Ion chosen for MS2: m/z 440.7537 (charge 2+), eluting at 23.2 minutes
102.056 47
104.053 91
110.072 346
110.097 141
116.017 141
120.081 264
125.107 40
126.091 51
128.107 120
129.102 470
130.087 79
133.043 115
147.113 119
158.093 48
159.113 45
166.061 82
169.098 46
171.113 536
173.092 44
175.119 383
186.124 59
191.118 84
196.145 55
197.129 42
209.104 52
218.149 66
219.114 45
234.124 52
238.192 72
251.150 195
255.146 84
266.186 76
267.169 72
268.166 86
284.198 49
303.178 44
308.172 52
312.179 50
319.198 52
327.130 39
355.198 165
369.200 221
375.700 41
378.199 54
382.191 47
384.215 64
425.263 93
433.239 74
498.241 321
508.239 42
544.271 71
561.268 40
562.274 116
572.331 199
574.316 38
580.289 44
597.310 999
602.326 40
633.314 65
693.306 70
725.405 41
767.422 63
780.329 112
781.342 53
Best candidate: (+42.01)-LKVEGHR - likely or LK(+42.01)VEGHR - long shot
Neutral mass: 879.493 Da
Peak annotations under the best match: [(175.119, "y_1"), (312.179, "y_2"), (369.200, "y_3"), (498.241, "y_4"), (597.310, "y_5"), (725.405, "y_6"), (284.198, "b_2"), (158.093, "y_1-NH3"), (580.289, "y_5-NH3"), (266.186, "b_2-H2O"), (267.169, "b_2-NH3"), (128.107, "a_1"), (102.056, "imm. E"), (110.072, "imm. H")]

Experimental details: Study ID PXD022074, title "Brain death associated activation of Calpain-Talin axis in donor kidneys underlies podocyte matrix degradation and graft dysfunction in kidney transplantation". Taxon: Homo sapiens. The proteins underwent trypsin digestion. The peptides were measured on Q Exactive HF.